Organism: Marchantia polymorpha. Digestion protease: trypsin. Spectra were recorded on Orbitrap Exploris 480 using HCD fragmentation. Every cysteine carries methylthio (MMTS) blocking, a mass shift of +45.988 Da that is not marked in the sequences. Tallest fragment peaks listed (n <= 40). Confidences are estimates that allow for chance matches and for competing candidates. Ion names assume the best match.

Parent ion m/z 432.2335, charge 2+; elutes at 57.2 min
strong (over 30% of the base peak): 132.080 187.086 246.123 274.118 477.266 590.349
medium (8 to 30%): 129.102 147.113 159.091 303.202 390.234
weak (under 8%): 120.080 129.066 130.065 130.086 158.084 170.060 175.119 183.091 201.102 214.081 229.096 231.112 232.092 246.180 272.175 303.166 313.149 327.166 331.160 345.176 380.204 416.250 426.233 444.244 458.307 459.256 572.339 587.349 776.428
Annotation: 147.113 y_1, 246.180 y_2, 303.202 y_3, 390.234 y_4, 477.266 y_5, 590.349 y_6, 776.428 y_7, 274.118 b_2, 129.102 y_1-H2O, 130.086 y_1-NH3, 459.256 y_5-H2O, 572.339 y_6-H2O, 380.204 y_7-NH3++, 246.123 a_2, 214.081 int(SSG-H2O), 232.092 int(SSG), 331.160 int(SSGV), 345.176 int(LSSG), 159.091 immonium W
Candidate sequences:
1) SWLSSGVK, 99%
Mods: none | Chemical formula: C39H62N10O12 | Calculated monoisotopic mass: 862.4549 Da | Intensity explained: 72% | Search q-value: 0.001 | Observed mass: 862.452 Da | Residues whose order the peaks leave open: none